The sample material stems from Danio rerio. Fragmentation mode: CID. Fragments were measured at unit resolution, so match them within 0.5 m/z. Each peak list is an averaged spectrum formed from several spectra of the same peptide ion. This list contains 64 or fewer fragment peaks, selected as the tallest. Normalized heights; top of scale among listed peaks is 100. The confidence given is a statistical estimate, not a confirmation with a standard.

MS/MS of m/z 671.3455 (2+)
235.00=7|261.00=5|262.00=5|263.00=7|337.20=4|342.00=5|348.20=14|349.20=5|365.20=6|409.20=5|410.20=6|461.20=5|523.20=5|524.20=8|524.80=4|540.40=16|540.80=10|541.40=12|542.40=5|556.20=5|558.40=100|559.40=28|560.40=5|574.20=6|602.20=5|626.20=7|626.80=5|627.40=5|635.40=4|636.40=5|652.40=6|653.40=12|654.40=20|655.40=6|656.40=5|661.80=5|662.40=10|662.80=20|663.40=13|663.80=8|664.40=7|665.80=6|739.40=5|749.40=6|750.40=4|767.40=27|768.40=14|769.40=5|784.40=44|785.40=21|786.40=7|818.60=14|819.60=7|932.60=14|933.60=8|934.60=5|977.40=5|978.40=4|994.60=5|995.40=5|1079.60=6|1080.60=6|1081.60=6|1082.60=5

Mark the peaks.
348.20	y3+ +SNK
461.20	y4+ +L
558.40	y5+ +P
818.60	y7+ +FL
932.60	y8+ +N
1079.60	y9+ +F
410.20	b3+ +DFF
524.20	b4+ +N
784.40	b6+ +FL
994.60	b8+ +PL
1081.60	b9+ +S
654.40	y6-NH3+
767.40	b6-NH3+
540.40	y9++ or y5-H2O+
653.40	y6-H2O+ or b5-H2O+
662.40	p-H2O++
559.40	y5+ iso1
655.40	y6-NH3+ iso1
768.40	b6-NH3+ iso1
785.40	b6+ iso1
819.60	y7+ iso1
933.60	y8+ iso1

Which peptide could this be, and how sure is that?
1. DFFNFLPLSNK, probability 99%